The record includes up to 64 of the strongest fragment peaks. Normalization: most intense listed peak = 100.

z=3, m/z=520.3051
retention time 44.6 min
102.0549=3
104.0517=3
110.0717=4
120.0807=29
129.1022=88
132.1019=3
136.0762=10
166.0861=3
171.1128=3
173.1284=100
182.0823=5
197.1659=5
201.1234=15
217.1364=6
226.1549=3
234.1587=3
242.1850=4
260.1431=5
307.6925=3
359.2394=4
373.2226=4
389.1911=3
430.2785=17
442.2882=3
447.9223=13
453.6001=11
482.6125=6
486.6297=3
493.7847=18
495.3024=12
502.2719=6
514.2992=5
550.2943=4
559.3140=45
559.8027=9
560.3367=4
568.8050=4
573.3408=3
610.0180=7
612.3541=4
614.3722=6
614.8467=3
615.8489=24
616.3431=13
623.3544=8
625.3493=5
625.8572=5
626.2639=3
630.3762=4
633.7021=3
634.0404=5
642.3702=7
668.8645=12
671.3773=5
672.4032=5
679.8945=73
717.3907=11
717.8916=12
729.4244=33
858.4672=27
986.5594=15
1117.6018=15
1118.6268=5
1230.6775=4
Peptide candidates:
1. TVKLMKEGLEAARL | 99%
Calculated monoisotopic mass: 1557.8912 Da
Precursor error: +1.4 ppm
Explained intensity: 58%
Backbone bonds with an ion: 11 of 13
Source protein: Betaine--homocysteine S-methyltransferase 1 (BHMT, Q93088)
Location: 227-240
Neutral mass: 1557.893 Da
Residues whose order the peaks leave open: T1-V2, A12-R13
What each peak is:
132.1019  y1
359.2394  y3
430.2785  y4
559.3140  y5
672.4032  y6
729.4244  y7
858.4672  y8
986.5594  y9
493.7847  y9++
1117.6018  y10
1230.6775  y11
615.8489  y11++
679.8945  y12++
453.6001  y12+++
201.1234  b2
573.3408  b5
550.2943  y10-H2O++
671.3773  y12-NH3++
173.1284  a2
514.2992  precursor-H2O+++
171.1128  int GL
242.1850  int KL
260.1431  int MK
502.2719  int LMKE
102.0549  E immonium
104.0517  M immonium

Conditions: Sample organism: Homo sapiens. Fragmentation was done with HCD.